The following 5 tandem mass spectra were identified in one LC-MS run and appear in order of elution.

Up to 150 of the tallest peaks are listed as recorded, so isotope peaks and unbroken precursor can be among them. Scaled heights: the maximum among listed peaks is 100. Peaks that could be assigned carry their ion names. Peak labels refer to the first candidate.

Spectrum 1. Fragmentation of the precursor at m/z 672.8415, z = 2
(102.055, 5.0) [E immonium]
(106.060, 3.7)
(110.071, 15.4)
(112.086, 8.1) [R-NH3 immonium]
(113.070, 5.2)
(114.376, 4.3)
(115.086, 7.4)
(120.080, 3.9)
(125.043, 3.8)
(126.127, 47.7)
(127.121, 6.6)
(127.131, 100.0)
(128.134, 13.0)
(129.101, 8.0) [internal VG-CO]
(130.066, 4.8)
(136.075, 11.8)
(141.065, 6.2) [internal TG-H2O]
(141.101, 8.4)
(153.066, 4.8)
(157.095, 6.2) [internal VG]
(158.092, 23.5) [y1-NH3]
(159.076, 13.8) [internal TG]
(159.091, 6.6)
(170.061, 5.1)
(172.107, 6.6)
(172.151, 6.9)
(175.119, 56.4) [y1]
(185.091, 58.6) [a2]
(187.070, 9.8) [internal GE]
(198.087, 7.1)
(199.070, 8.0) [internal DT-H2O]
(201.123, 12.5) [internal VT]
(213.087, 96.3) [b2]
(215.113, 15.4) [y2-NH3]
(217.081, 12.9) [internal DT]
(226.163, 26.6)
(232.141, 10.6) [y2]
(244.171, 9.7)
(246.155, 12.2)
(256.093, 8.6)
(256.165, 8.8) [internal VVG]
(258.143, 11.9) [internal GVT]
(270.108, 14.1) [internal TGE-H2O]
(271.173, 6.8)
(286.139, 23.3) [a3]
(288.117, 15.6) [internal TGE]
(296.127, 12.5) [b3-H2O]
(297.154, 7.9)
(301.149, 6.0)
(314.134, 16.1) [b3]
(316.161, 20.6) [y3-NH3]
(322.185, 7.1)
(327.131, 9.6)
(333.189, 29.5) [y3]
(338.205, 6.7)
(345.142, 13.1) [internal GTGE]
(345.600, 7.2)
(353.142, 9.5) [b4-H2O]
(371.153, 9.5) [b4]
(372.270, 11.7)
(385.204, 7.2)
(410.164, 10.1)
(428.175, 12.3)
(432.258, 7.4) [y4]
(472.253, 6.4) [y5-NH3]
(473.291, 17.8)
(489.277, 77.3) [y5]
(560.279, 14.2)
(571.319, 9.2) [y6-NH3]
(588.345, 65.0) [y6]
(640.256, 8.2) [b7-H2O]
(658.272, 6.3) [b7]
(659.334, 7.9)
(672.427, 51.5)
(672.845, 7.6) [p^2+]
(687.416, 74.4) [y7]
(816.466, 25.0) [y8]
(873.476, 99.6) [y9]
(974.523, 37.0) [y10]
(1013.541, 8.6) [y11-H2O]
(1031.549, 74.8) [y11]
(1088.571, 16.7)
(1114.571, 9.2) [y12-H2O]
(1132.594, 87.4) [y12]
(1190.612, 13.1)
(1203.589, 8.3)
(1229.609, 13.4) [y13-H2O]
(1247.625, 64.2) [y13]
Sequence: PDTGTGEVVGVTGR
Estimated confidence: very strong, 99%
Also possible: none close
Taxon: Actinosynnema pretiosum

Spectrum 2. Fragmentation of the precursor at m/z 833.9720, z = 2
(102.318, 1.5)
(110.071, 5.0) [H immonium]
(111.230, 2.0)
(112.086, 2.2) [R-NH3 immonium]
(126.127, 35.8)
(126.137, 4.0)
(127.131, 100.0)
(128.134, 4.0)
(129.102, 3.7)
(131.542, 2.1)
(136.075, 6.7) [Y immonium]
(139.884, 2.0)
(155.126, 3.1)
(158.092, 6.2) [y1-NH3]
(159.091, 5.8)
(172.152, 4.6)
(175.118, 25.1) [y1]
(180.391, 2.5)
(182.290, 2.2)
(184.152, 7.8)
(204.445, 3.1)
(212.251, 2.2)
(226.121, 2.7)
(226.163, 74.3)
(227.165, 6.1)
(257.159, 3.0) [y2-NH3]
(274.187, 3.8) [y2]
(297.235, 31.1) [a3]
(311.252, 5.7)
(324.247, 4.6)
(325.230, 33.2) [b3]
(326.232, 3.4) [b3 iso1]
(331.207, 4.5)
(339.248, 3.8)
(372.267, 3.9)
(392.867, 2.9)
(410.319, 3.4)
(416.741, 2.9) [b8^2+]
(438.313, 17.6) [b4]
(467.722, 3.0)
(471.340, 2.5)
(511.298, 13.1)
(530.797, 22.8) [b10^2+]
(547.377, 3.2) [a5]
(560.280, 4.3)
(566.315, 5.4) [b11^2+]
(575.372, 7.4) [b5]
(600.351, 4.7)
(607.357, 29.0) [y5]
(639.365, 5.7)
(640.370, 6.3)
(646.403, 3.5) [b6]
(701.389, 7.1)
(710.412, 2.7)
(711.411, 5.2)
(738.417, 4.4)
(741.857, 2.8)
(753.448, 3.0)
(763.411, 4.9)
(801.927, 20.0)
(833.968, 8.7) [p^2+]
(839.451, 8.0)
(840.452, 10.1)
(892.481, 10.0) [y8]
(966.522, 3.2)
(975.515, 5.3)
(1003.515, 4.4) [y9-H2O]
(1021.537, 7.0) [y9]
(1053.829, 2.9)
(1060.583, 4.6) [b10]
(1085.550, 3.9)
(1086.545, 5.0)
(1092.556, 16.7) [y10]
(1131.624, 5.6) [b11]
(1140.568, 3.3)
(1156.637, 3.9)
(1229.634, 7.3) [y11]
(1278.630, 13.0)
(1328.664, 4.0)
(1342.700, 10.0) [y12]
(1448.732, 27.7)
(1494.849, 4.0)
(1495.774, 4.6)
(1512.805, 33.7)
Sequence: PKVLHAEGLDAYVVR
Estimated confidence: strong, 90%
Also possible: none close
Taxon: Actinosynnema pretiosum

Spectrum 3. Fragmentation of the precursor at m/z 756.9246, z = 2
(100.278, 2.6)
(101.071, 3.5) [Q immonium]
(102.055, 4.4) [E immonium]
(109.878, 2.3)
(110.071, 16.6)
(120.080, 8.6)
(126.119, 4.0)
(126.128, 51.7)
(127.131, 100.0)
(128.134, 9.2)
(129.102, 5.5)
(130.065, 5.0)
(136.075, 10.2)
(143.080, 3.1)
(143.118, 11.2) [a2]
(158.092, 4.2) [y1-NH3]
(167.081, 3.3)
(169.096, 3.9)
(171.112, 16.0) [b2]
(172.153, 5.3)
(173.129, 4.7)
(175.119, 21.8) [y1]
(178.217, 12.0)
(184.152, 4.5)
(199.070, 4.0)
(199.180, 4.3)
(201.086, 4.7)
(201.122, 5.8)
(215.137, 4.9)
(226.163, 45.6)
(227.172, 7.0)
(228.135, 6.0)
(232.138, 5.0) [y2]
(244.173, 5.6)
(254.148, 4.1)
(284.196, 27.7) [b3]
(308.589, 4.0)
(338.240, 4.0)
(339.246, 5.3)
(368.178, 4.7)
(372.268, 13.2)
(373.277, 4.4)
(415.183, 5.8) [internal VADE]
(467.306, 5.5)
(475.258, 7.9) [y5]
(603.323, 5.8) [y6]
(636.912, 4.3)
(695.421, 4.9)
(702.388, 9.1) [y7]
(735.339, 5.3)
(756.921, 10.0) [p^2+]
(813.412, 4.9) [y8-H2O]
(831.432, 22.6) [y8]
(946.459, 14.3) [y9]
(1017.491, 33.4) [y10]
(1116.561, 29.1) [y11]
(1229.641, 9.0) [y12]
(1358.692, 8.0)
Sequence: GILLVADEVQSGVGR
Estimated confidence: very strong, 99%
Also possible: none close
Taxon: Actinosynnema pretiosum

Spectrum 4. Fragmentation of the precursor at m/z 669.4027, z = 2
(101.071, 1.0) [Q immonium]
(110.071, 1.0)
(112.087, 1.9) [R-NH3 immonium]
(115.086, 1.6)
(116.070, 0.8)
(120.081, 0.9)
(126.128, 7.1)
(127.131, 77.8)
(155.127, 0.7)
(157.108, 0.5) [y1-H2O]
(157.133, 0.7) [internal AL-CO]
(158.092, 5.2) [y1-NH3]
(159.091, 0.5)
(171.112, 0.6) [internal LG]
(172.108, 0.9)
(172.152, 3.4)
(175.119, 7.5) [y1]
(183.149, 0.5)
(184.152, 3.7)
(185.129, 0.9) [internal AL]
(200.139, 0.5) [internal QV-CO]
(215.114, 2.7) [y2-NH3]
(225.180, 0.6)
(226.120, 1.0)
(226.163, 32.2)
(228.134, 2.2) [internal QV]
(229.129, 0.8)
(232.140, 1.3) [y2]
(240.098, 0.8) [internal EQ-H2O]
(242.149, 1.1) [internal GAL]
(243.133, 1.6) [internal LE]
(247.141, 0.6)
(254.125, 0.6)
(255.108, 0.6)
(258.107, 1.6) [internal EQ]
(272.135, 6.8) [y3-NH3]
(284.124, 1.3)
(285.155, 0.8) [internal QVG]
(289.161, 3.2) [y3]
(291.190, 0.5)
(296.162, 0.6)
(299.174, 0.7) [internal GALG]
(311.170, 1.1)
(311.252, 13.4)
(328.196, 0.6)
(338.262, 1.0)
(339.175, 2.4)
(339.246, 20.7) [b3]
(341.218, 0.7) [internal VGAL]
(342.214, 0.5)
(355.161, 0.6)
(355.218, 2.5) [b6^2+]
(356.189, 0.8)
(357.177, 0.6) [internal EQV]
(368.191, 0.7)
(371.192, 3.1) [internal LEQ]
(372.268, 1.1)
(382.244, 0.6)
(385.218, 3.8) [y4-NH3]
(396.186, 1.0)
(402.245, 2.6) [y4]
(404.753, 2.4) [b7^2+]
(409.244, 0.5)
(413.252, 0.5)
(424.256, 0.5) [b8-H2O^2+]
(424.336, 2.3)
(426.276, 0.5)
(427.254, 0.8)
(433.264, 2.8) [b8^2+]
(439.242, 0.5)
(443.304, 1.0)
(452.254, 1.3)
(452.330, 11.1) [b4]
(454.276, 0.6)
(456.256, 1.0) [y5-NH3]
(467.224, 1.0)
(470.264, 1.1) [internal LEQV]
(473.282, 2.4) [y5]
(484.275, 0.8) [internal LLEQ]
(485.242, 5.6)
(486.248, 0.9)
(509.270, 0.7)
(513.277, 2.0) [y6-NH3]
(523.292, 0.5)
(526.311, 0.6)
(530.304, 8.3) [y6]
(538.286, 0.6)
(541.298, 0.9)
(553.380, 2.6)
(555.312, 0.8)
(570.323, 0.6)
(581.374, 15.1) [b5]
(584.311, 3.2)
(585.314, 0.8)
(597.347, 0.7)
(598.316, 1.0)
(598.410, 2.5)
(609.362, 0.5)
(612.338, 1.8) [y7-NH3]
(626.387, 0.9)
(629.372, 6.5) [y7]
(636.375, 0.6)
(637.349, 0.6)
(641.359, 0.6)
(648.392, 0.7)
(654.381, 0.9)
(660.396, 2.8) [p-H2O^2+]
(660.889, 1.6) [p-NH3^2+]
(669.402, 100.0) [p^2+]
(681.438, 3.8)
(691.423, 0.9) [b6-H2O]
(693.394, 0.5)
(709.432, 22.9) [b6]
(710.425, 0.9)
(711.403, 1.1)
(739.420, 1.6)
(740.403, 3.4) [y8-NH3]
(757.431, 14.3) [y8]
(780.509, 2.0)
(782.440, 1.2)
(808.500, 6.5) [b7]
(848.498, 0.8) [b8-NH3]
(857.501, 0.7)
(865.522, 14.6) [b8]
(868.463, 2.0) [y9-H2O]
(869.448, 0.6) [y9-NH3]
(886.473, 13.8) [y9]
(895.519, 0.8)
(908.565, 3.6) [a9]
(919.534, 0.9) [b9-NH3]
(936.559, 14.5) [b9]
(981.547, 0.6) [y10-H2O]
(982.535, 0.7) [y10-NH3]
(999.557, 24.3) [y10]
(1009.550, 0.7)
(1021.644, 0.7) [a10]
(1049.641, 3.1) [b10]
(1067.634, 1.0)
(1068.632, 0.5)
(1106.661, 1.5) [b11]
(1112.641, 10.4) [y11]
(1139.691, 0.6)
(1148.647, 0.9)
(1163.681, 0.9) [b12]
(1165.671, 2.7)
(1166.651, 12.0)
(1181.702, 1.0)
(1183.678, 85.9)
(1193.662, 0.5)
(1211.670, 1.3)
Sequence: PKLLEQVGALGGR
Estimated confidence: strong, 90%
Also possible: none close
Taxon: Actinosynnema pretiosum

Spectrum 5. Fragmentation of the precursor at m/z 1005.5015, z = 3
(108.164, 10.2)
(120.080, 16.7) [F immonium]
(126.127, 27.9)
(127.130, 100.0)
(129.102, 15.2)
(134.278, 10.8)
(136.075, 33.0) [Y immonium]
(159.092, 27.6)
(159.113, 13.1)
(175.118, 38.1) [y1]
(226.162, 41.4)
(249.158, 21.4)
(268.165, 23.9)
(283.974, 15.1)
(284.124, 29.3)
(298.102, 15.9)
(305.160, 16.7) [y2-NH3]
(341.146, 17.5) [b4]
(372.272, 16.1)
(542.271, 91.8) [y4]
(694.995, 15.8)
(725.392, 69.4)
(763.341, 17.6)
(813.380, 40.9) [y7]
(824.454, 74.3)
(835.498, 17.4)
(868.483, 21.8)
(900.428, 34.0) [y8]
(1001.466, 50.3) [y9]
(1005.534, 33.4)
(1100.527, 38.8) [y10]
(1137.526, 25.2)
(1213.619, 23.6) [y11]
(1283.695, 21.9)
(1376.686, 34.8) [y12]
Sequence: ADGPPPTSQSSTLTNALYLVTSGVDGYFR
Estimated confidence: strong, 90%
Also possible: none close
Taxon: Actinosynnema pretiosum

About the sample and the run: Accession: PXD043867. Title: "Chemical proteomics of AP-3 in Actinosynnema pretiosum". Species of origin: Actinosynnema pretiosum. Mycelial lysate incubated with probe, UV 365 nm crosslinking, click to biotin-azide, streptavidin enrichment, on-bead trypsin digestion, TMT 126 (dead-YNE) / 127 (QG-YNE) labelling; nanoLC PepMap C18, Orbitrap Fusion Lumos. The sample: strain: ATCC 31280; material: mycelium cell lysate; genotype: wild type; extract: photoaffinity probe pull-down, streptavidin enrichment; tmt mix: dead-YNE control probe (126) and QG-YNE AP-3 probe (127). Protein digestion was performed with trypsin. MS2 spectra: HCD, acquired on Orbitrap Fusion Lumos.